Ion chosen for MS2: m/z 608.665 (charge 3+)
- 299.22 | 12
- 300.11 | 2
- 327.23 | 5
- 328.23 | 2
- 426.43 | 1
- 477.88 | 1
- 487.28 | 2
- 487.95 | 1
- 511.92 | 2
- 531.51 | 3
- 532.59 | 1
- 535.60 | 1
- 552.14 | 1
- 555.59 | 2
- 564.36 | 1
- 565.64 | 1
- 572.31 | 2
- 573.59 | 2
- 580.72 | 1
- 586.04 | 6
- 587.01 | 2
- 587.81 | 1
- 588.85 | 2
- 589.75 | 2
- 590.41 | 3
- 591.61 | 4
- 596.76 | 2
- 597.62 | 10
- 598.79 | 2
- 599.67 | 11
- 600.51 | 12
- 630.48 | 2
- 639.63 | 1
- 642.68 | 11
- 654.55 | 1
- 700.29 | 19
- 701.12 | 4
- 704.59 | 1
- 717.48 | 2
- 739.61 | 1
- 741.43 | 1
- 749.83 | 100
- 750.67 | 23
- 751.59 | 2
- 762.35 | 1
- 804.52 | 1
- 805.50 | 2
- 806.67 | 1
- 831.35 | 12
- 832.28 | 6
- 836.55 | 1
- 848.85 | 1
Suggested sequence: YYVDLPLKQDLEVTK, high, 99%
Mods: none; Theoretical neutral mass: 1822.9717 Da; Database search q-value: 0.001; Measured neutral mass: 1822.973 Da
Fragment assignments:
- 749.83: y13++
- 700.29: y12++
- 299.22: a2
- 831.35: y14++
- 642.68: y11++
- 586.04: y10++
- 327.23: b2

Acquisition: Sample origin: Selaginella moellendorffii. Conditions of this sample: run type: fraction series; material: green tissue; extract: native protein extract, size exclusion chromatography; fraction: SEC fraction 30. The protease here was trypsin. Instrument: Orbitrap Fusion Lumos. Fragments were measured at unit resolution, so match them within 0.5 m/z.